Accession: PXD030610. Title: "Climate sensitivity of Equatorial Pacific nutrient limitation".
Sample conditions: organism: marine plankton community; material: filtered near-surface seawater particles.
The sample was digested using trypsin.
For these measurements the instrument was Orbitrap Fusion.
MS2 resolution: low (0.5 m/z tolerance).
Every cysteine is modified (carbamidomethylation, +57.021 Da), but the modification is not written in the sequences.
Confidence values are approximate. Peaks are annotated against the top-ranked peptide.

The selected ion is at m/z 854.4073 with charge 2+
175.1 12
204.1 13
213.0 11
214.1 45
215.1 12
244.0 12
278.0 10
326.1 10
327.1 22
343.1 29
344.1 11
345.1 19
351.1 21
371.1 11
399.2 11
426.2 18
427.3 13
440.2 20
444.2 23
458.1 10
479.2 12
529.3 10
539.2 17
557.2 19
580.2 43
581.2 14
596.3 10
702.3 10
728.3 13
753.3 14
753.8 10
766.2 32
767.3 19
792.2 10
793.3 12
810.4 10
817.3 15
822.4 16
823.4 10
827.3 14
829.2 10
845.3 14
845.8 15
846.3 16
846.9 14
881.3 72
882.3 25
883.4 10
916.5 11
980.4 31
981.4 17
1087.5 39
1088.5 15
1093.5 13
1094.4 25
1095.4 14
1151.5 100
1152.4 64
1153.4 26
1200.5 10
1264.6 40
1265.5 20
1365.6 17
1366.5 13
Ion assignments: 204.1: y2 +GK; 351.1: y3 +M[Oxidation]; 479.2: y4 +Q; 580.2: y5 +T; 766.2: y6 +W; 881.3: y7 +D; 980.4: y8 +V; 1094.4: y9 +N; 1151.5: y10 +G; 1264.6: y11 +L; 1365.6: y12 +T; 214.1: b2 +VN; 343.1: b3 +E; 444.2: b4 +T; 557.2: b5 +L; 728.3: b7 +GN; 827.3: b8 +V; 326.1: b3-17; 426.2: b4-18; 539.2: b5-18; 596.3: b6-18; 810.4: b8-17; 529.3: a5; 845.3: precursor-18(2+); 581.2: y5 13C; 767.3: y6 13C; 882.3: y7 13C; 981.4: y8 13C; 1095.4: y9 13C; 1152.4: y10 13C; 1265.5: y11 13C; 1366.5: y12 13C
Top candidate: VNETLGNVDWTQM[Oxidation]GK
Posterior probability: 99%
Modified residues: oxidation on M13
Bond coverage: 12 of 14
Residues whose order the peaks leave open: V1-N2, G14-K15